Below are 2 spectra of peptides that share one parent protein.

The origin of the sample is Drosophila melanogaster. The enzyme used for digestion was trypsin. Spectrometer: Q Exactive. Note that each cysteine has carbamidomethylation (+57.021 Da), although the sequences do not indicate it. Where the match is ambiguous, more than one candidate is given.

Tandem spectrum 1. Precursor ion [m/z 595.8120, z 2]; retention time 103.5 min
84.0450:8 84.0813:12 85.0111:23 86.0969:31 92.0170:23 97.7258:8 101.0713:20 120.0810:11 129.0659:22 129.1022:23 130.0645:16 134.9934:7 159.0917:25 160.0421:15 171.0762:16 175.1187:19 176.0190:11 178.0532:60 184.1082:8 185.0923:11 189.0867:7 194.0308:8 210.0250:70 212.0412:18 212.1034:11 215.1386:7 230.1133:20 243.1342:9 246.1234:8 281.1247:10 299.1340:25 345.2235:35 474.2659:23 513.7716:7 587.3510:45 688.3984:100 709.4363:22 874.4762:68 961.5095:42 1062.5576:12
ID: GATSWTLEGLR
ID confidence: 99%
Competing matches: none close
Identified fragments:
84.0450 8 E-H2O immonium
84.0813 12 n/a
85.0111 23 n/a
86.0969 31 L/I immonium
92.0170 23 n/a
97.7258 8 n/a
101.0713 20 a2
120.0810 11 n/a
129.0659 22 b2
129.1022 23 n/a
130.0645 16 n/a
134.9934 7 n/a
159.0917 25 W immonium
160.0421 15 n/a
171.0762 16 int TS-H2O
175.1187 19 y1
176.0190 11 n/a
178.0532 60 n/a
184.1082 8 n/a
185.0923 11 n/a
189.0867 7 int TS
194.0308 8 n/a
210.0250 70 n/a
212.0412 18 n/a
212.1034 11 b3-H2O
215.1386 7 int TL
230.1133 20 b3
243.1342 9 int LE
246.1234 8 n/a
281.1247 10 n/a
299.1340 25 b4-H2O
345.2235 35 y3
474.2659 23 y4
513.7716 7 n/a
587.3510 45 y5
688.3984 100 y6
709.4363 22 n/a
874.4762 68 y7
961.5095 42 y8
1062.5576 12 y9

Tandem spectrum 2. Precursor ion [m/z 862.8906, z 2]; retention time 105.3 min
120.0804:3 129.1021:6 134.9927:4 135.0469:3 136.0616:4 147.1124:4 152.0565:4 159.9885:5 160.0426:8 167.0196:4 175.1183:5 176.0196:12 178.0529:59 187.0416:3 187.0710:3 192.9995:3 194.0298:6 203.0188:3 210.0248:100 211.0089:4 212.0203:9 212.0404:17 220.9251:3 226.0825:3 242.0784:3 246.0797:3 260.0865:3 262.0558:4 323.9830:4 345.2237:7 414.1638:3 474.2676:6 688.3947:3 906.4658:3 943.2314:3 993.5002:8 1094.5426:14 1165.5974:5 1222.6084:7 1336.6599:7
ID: DSGENGATSW[Dioxidation]TLEGLR
ID confidence: 90%
Competing matches: none close
Identified fragments:
120.0804 3 n/a
129.1021 6 n/a
134.9927 4 n/a
135.0469 3 n/a
136.0616 4 n/a
147.1124 4 n/a
152.0565 4 n/a
159.9885 5 n/a
160.0426 8 n/a
167.0196 4 n/a
175.1183 5 y1
176.0196 12 n/a
178.0529 59 n/a
187.0416 3 n/a
187.0710 3 n/a
192.9995 3 n/a
194.0298 6 n/a
203.0188 3 n/a
210.0248 100 n/a
211.0089 4 n/a
212.0203 9 n/a
212.0404 17 n/a
220.9251 3 n/a
226.0825 3 n/a
242.0784 3 b3-H2O
246.0797 3 n/a
260.0865 3 b3
262.0558 4 n/a
323.9830 4 n/a
345.2237 7 y3
414.1638 3 n/a
474.2676 6 y4
688.3947 3 y6
906.4658 3 y7
943.2314 3 n/a
993.5002 8 y8
1094.5426 14 y9
1165.5974 5 y10
1222.6084 7 y11
1336.6599 7 y12

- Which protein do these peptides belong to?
  RNA polymerase II transcriptional coactivator (Ssb-c31a, Q9VLR5).

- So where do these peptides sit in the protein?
  DSGENGATSWTLEGLR (40-55), GATSWTLEGLR (45-55).

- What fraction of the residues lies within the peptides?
  Residue count: 16 covered of 110 total (15%).